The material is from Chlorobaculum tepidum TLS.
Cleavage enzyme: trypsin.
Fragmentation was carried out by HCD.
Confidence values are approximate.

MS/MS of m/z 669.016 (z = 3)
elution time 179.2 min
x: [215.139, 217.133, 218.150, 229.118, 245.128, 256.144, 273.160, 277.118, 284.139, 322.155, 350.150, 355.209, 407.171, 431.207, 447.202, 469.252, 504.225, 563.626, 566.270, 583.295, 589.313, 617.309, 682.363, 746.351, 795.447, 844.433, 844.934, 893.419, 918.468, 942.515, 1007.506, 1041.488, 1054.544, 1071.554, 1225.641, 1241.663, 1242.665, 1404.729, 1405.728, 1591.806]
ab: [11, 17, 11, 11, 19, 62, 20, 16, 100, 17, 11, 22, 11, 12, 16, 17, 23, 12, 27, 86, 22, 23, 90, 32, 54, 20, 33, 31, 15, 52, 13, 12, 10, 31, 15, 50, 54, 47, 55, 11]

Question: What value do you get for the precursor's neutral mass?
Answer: Neutral mass = 3 × (m/z − 1.00728) = 2004.026 Da.

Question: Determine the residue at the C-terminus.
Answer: It is lysine (K).

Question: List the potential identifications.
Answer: AVFPWYGLEFLVNNHAK
Chance of being right: 99%

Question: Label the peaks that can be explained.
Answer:
218.150: y2+
355.209: y3+
469.252: y4+
583.295: y5+
682.363: y6+
795.447: y7+
942.515: y8+
1071.554: y9+
1241.663: y11+
1404.729: y12+
844.433: y14++
566.270: y5-NH3+
217.133: internal-FP-CO
245.128: internal-FP
256.144: internal-PW-CO
277.118: internal-EF
284.139: internal-PW
322.155: internal-WY-CO
350.150: internal-WY
407.171: internal-WYG
431.207: internal-FPW
447.202: internal-PWY
504.225: internal-PWYG
617.309: internal-PWYGL
746.351: internal-PWYGLE
844.934: y14++ isotope
1242.665: y11+ isotope
1405.728: y12+ isotope

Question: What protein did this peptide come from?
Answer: Probable potassium transport system protein Kup (kup, Q8KAT2), residues 188 to 204.

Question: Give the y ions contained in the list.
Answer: y2, y3, y4, y5, y6, y7, y8, y9, y11, y12 and y14.